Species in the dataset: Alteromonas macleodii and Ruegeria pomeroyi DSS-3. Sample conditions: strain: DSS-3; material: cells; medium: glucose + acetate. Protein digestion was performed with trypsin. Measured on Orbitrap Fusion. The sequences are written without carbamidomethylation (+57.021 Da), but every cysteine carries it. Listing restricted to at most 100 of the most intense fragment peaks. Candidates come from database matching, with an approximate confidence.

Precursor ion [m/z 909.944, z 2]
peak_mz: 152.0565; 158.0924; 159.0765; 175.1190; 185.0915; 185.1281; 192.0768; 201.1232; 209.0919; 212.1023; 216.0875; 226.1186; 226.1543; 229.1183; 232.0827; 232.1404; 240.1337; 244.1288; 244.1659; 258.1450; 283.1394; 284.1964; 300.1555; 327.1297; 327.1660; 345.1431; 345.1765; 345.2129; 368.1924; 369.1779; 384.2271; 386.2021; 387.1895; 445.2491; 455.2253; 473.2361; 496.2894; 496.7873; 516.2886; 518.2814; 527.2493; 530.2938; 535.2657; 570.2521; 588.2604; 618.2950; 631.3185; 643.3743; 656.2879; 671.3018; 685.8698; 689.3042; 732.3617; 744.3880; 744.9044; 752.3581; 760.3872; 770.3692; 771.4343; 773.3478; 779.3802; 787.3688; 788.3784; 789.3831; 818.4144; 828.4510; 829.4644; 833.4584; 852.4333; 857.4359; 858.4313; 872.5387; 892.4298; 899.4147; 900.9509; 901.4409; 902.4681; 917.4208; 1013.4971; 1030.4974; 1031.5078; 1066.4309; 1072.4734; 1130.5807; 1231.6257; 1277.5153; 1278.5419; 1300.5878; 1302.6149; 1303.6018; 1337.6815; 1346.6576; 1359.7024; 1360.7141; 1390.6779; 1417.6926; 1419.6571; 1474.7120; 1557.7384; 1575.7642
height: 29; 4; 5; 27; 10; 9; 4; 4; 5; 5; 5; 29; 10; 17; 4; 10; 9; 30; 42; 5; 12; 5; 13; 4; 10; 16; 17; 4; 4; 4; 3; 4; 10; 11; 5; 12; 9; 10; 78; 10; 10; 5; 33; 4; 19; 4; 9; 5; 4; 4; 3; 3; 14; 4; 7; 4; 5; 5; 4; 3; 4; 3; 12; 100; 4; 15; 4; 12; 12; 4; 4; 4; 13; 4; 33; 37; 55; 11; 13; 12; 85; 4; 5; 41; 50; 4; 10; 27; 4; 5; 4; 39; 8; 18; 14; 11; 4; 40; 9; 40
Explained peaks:
* 789.3831 = y9
* 1031.5078 = y11
* 516.2886 = y6
* 902.4681 = y10
* 1231.6257 = y13
* 1130.5807 = y12
* 1575.7642 = y17
* 1474.7120 = y16
* 1346.6576 = y14
* 535.2657 = b11-H2O^2
* 244.1288 = b2
* 226.1186 = b2-H2O
* 175.1190 = y1
* 588.2604 = b6
* 345.1765 = b3
* 229.1183 = int. VE
* 345.1431 = int. TGAD
* 732.3617 = y8
* 300.1555 = int. EIG
* 852.4333 = y18^2
* 788.3784 = b8
* 473.2361 = b5
* 1030.4974 = b10
* 917.4208 = b9
* 1417.6926 = y15
* 445.2491 = y5
* 327.1660 = b3-H2O
* 232.1404 = y2
* 387.1895 = int. ADTV
* 1557.7384 = y17-H2O
* 631.3185 = y7
* 1303.6018 = b13
* 770.3692 = b8-H2O
* 159.0765 = int. TG
* 760.3872 = a8
* 455.2253 = b5-H2O
* 201.1232 = int. TV
* 570.2521 = b6-H2O
* 671.3018 = b7-H2O
* 899.4147 = b9-H2O
* 158.0924 = y1-NH3
* 779.3802 = y17-H2O^2
* 689.3042 = b7
Leading candidate: DKTGADTVEIGTDAGGVGR (confidence 0.99)
PTMs: none | Matched intensity: 65% | Protein: Translocation and assembly module TamB C-terminal domain-containing protein (SPO0867, Q5LV35) | Protein positions: 1285-1303 | Species: Ruegeria pomeroyi